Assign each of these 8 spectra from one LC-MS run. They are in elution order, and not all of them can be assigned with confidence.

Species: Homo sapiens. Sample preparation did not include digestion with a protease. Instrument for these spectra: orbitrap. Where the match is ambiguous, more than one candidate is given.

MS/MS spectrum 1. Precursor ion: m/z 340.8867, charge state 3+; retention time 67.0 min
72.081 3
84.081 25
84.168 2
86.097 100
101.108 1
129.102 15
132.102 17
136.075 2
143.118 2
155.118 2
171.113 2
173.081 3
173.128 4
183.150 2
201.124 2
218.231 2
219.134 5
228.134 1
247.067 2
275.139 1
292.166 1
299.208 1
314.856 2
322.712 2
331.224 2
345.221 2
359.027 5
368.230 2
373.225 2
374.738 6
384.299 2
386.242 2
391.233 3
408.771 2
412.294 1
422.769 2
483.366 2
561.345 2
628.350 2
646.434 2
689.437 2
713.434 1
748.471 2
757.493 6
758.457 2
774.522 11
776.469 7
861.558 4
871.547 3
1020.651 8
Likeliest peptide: KYVKGLISI
Estimated confidence: firm
Assigned peaks:
72.081 3 immonium V
84.081 25 immonium K-17
84.168 2 n/a
86.097 100 immonium L/I
101.108 1 a1
129.102 15 n/a
132.102 17 y1
136.075 2 immonium Y
143.118 2 int GL-28
155.118 2 n/a
171.113 2 int GL
173.081 3 n/a
173.128 4 n/a
183.150 2 n/a
201.124 2 y2-18
218.231 2 n/a
219.134 5 y2
228.134 1 n/a
247.067 2 n/a
275.139 1 b2-17
292.166 1 b2
299.208 1 int KGL
314.856 2 n/a
322.712 2 n/a
331.224 2 n/a
345.221 2 b6^2
359.027 5 n/a
368.230 2 n/a
373.225 2 b3-18
374.738 6 n/a
384.299 2 n/a
386.242 2 n/a
391.233 3 b3
408.771 2 n/a
412.294 1 int KGLI
422.769 2 n/a
483.366 2 n/a
561.345 2 n/a
628.350 2 n/a
646.434 2 n/a
689.437 2 b6
713.434 1 n/a
748.471 2 n/a
757.493 6 n/a
758.457 2 n/a
774.522 11 n/a
776.469 7 n/a
861.558 4 n/a
871.547 3 b8-18
1020.651 8 parent

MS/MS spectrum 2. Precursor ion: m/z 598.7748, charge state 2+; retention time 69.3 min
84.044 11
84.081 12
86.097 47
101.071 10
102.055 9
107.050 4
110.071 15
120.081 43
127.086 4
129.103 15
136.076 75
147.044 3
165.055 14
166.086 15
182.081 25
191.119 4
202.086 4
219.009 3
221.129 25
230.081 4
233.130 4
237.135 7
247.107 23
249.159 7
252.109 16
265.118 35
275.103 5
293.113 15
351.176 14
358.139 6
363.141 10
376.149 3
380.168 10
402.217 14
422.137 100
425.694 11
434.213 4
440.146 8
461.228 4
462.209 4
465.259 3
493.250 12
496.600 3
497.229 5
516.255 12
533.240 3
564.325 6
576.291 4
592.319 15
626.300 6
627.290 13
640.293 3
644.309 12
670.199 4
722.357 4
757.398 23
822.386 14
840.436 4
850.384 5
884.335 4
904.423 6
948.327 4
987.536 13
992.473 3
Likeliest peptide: EYM(+15.99)LQNHVF
Estimated confidence: firm
Assigned peaks:
84.044 11 immonium E-18
84.081 12 n/a
86.097 47 immonium L/I
101.071 10 immonium Q
102.055 9 a1
107.050 4 n/a
110.071 15 immonium H
120.081 43 immonium F
127.086 4 n/a
129.103 15 n/a
136.076 75 immonium Y
147.044 3 n/a
165.055 14 n/a
166.086 15 y1
182.081 25 n/a
191.119 4 n/a
202.086 4 n/a
219.009 3 n/a
221.129 25 n/a
230.081 4 n/a
233.130 4 n/a
237.135 7 int HV
247.107 23 n/a
249.159 7 n/a
252.109 16 int NH
265.118 35 a2
275.103 5 b2-18
293.113 15 b2
351.176 14 int NHV
358.139 6 n/a
363.141 10 n/a
376.149 3 b3-64
380.168 10 int QNH
402.217 14 y3
422.137 100 b3-18
425.694 11 n/a
434.213 4 n/a
440.146 8 b3
461.228 4 n/a
462.209 4 n/a
465.259 3 n/a
493.250 12 int LQNH
496.600 3 n/a
497.229 5 n/a
516.255 12 y4
533.240 3 n/a
564.325 6 n/a
576.291 4 n/a
592.319 15 n/a
626.300 6 n/a
627.290 13 y5-17
640.293 3 n/a
644.309 12 y5
670.199 4 n/a
722.357 4 n/a
757.398 23 y6
822.386 14 n/a
840.436 4 y7-64
850.384 5 n/a
884.335 4 n/a
904.423 6 y7
948.327 4 n/a
987.536 13 n/a
992.473 3 n/a

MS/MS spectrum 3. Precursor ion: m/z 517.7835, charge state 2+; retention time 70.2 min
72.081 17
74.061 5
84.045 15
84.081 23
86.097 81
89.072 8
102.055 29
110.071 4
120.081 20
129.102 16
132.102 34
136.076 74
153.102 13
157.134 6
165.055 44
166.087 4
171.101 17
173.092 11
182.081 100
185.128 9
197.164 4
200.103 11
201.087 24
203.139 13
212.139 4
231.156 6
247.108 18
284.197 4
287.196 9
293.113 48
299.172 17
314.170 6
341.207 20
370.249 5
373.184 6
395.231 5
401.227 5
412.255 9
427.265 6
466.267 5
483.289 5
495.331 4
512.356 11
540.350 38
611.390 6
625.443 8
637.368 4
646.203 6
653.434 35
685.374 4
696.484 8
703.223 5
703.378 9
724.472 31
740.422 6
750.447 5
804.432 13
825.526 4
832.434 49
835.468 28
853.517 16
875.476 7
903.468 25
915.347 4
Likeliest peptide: AQFRVTEAL
Estimated confidence: good
Assigned peaks:
72.081 17 immonium V
74.061 5 immonium T
84.045 15 immonium E-18
84.081 23 n/a
86.097 81 immonium L/I
89.072 8 n/a
102.055 29 immonium E
110.071 4 n/a
120.081 20 immonium F
129.102 16 n/a
132.102 34 y1
136.076 74 n/a
153.102 13 n/a
157.134 6 n/a
165.055 44 n/a
166.087 4 n/a
171.101 17 n/a
173.092 11 n/a
182.081 100 n/a
185.128 9 y2-18
197.164 4 n/a
200.103 11 b2
201.087 24 n/a
203.139 13 y2
212.139 4 n/a
231.156 6 n/a
247.108 18 n/a
284.197 4 n/a
287.196 9 n/a
293.113 48 n/a
299.172 17 n/a
314.170 6 y3-18
341.207 20 n/a
370.249 5 n/a
373.184 6 n/a
395.231 5 n/a
401.227 5 n/a
412.255 9 n/a
427.265 6 n/a
466.267 5 n/a
483.289 5 n/a
495.331 4 n/a
512.356 11 n/a
540.350 38 n/a
611.390 6 n/a
625.443 8 n/a
637.368 4 n/a
646.203 6 n/a
653.434 35 n/a
685.374 4 b6-18
696.484 8 n/a
703.223 5 n/a
703.378 9 n/a
724.472 31 n/a
740.422 6 n/a
750.447 5 n/a
804.432 13 a7
825.526 4 n/a
832.434 49 b7
835.468 28 y7
853.517 16 n/a
875.476 7 a8
903.468 25 b8
915.347 4 n/a

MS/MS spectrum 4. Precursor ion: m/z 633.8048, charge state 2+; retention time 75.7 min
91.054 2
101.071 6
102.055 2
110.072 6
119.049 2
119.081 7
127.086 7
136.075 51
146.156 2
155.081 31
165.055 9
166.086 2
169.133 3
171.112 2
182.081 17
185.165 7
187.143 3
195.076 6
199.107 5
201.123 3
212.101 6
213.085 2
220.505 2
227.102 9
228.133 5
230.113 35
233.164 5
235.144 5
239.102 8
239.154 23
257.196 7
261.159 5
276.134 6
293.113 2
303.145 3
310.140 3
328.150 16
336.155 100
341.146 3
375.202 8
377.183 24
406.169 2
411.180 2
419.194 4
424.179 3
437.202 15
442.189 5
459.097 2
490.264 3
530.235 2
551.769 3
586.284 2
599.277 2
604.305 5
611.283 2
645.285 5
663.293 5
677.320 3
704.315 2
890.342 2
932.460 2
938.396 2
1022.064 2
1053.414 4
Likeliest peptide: TQFINPETPGY
Estimated confidence: firm
Assigned peaks:
91.054 2 n/a
101.071 6 immonium Q
102.055 2 immonium E
110.072 6 n/a
119.049 2 n/a
119.081 7 n/a
127.086 7 int PG-28
136.075 51 immonium Y
146.156 2 n/a
155.081 31 int PG
165.055 9 n/a
166.086 2 n/a
169.133 3 n/a
171.112 2 int TP-28
182.081 17 y1
185.165 7 n/a
187.143 3 n/a
195.076 6 n/a
199.107 5 int TP
201.123 3 n/a
212.101 6 b2-18
213.085 2 b2-17
220.505 2 n/a
227.102 9 int PE
228.133 5 int IN
230.113 35 b2
233.164 5 int FI-28
235.144 5 n/a
239.102 8 y2
239.154 23 n/a
257.196 7 n/a
261.159 5 int FI
276.134 6 int QF
293.113 2 n/a
303.145 3 n/a
310.140 3 int PET-18
328.150 16 int PET
336.155 100 y3
341.146 3 int NPE
375.202 8 int FIN
377.183 24 b3
406.169 2 n/a
411.180 2 n/a
419.194 4 y4-18
424.179 3 n/a
437.202 15 y4
442.189 5 int NPET
459.097 2 n/a
490.264 3 b4
530.235 2 n/a
551.769 3 n/a
586.284 2 n/a
599.277 2 n/a
604.305 5 b5
611.283 2 n/a
645.285 5 y6-18
663.293 5 y6
677.320 3 n/a
704.315 2 n/a
890.342 2 n/a
932.460 2 n/a
938.396 2 n/a
1022.064 2 n/a
1053.414 4 n/a

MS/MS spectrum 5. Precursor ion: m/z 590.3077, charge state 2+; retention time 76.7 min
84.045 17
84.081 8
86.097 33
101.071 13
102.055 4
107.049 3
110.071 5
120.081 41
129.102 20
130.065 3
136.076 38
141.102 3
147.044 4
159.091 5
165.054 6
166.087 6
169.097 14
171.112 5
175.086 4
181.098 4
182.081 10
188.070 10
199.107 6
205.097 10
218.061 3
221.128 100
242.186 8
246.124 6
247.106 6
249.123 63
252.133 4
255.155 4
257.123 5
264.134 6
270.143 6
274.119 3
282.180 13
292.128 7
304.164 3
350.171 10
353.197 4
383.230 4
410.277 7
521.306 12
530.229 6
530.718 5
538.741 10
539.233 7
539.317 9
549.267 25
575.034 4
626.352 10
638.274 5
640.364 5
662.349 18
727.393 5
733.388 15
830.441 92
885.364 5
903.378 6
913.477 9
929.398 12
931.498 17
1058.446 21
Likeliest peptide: TFTPAIKESW
Estimated confidence: firm
Assigned peaks:
84.045 17 immonium E-18
84.081 8 immonium K-17
86.097 33 immonium L/I
101.071 13 n/a
102.055 4 immonium E
107.049 3 n/a
110.071 5 n/a
120.081 41 immonium F
129.102 20 n/a
130.065 3 n/a
136.076 38 n/a
141.102 3 int PA-28
147.044 4 n/a
159.091 5 immonium W
165.054 6 n/a
166.087 6 n/a
169.097 14 int PA
171.112 5 int TP-28
175.086 4 n/a
181.098 4 int TP-18
182.081 10 n/a
188.070 10 n/a
199.107 6 int TP
205.097 10 y1
218.061 3 n/a
221.128 100 a2
242.186 8 int IK
246.124 6 n/a
247.106 6 n/a
249.123 63 b2
252.133 4 int TPA-18
255.155 4 n/a
257.123 5 n/a
264.134 6 n/a
270.143 6 int TPA
274.119 3 y2-18
282.180 13 int PAI
292.128 7 y2
304.164 3 n/a
350.171 10 b3
353.197 4 n/a
383.230 4 int TPAI
410.277 7 int PAIK
521.306 12 n/a
530.229 6 n/a
530.718 5 n/a
538.741 10 n/a
539.233 7 n/a
539.317 9 int PAIKE
549.267 25 y4
575.034 4 n/a
626.352 10 int PAIKES
638.274 5 n/a
640.364 5 n/a
662.349 18 y5
727.393 5 n/a
733.388 15 y6
830.441 92 y7
885.364 5 n/a
903.378 6 n/a
913.477 9 y8-18
929.398 12 n/a
931.498 17 n/a
1058.446 21 n/a

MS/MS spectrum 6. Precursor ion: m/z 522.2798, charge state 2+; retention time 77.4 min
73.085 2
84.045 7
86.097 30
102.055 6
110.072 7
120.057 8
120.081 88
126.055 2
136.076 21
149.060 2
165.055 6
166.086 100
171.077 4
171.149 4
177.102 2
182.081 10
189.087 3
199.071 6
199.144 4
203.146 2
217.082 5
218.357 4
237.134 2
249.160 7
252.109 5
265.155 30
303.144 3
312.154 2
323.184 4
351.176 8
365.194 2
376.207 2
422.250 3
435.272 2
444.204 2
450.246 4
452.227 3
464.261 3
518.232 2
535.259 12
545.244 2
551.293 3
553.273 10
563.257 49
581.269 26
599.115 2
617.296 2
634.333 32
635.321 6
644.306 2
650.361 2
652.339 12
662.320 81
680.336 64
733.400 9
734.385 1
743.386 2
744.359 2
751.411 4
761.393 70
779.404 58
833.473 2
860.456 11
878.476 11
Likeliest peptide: ESINHVVVF
Estimated confidence: firm
Assigned peaks:
73.085 2 n/a
84.045 7 immonium E-18
86.097 30 immonium L/I
102.055 6 a1
110.072 7 immonium H
120.057 8 n/a
120.081 88 immonium F
126.055 2 n/a
136.076 21 n/a
149.060 2 n/a
165.055 6 n/a
166.086 100 y1
171.077 4 n/a
171.149 4 int VV-28
177.102 2 n/a
182.081 10 n/a
189.087 3 a2
199.071 6 b2-18
199.144 4 int VV
203.146 2 n/a
217.082 5 b2
218.357 4 n/a
237.134 2 int HV
249.160 7 n/a
252.109 5 int NH
265.155 30 y2
303.144 3 n/a
312.154 2 b3-18
323.184 4 n/a
351.176 8 int NHV
365.194 2 int INH
376.207 2 n/a
422.250 3 n/a
435.272 2 int HVVV
444.204 2 b4
450.246 4 int NHVV
452.227 3 int SINH
464.261 3 int INHV
518.232 2 n/a
535.259 12 n/a
545.244 2 n/a
551.293 3 n/a
553.273 10 a5
563.257 49 b5-18
581.269 26 b5
599.115 2 n/a
617.296 2 n/a
634.333 32 n/a
635.321 6 n/a
644.306 2 n/a
650.361 2 n/a
652.339 12 a6
662.320 81 b6-18
680.336 64 b6
733.400 9 n/a
734.385 1 n/a
743.386 2 n/a
744.359 2 n/a
751.411 4 a7
761.393 70 b7-18
779.404 58 b7
833.473 2 n/a
860.456 11 b8-18
878.476 11 b8

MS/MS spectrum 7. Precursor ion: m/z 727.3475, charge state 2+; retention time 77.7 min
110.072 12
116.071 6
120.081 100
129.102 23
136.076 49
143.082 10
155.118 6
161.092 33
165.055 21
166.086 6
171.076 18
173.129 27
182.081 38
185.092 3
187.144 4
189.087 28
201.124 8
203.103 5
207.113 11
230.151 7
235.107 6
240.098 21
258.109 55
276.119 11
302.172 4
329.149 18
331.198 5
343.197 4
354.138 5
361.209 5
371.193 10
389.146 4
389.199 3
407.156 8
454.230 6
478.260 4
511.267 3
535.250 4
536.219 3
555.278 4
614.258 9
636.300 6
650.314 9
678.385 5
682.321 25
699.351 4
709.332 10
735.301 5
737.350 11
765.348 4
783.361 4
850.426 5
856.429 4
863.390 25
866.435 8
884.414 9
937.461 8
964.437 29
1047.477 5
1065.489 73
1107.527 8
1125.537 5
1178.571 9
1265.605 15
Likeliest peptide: TSSITTKFGDSFY
Estimated confidence: firm
Assigned peaks:
110.072 12 n/a
116.071 6 n/a
120.081 100 immonium F
129.102 23 n/a
136.076 49 immonium Y
143.082 10 n/a
155.118 6 n/a
161.092 33 a2
165.055 21 n/a
166.086 6 n/a
171.076 18 b2-18
173.129 27 int SI-28
182.081 38 y1
185.092 3 int TT-18
187.144 4 n/a
189.087 28 b2
201.124 8 int SI
203.103 5 int TT
207.113 11 int SF-28
230.151 7 int TK
235.107 6 int SF
240.098 21 n/a
258.109 55 b3-18
276.119 11 b3
302.172 4 int SIT
329.149 18 y2
331.198 5 int TTK
343.197 4 n/a
354.138 5 n/a
361.209 5 a4
371.193 10 b4-18
389.146 4 n/a
389.199 3 b4
407.156 8 int FGDS
454.230 6 n/a
478.260 4 n/a
511.267 3 n/a
535.250 4 n/a
536.219 3 n/a
555.278 4 n/a
614.258 9 n/a
636.300 6 n/a
650.314 9 n/a
678.385 5 n/a
682.321 25 n/a
699.351 4 n/a
709.332 10 n/a
735.301 5 y6
737.350 11 n/a
765.348 4 n/a
783.361 4 n/a
850.426 5 n/a
856.429 4 n/a
863.390 25 y7
866.435 8 n/a
884.414 9 n/a
937.461 8 n/a
964.437 29 y8
1047.477 5 y9-18
1065.489 73 y9
1107.527 8 b11-18
1125.537 5 b11
1178.571 9 y10
1265.605 15 y11

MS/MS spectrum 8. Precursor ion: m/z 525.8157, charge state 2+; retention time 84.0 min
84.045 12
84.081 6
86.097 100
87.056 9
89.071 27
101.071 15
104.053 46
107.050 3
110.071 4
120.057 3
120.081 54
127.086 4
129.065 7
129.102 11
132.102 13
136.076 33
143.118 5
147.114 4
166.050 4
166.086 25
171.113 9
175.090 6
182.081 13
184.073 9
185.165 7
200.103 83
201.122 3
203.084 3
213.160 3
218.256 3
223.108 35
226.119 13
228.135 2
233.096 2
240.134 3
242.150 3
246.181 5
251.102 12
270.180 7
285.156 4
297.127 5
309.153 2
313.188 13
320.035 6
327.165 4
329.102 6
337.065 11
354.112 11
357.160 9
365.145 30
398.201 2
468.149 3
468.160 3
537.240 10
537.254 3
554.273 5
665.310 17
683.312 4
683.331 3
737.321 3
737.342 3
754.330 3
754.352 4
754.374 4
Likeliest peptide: unknown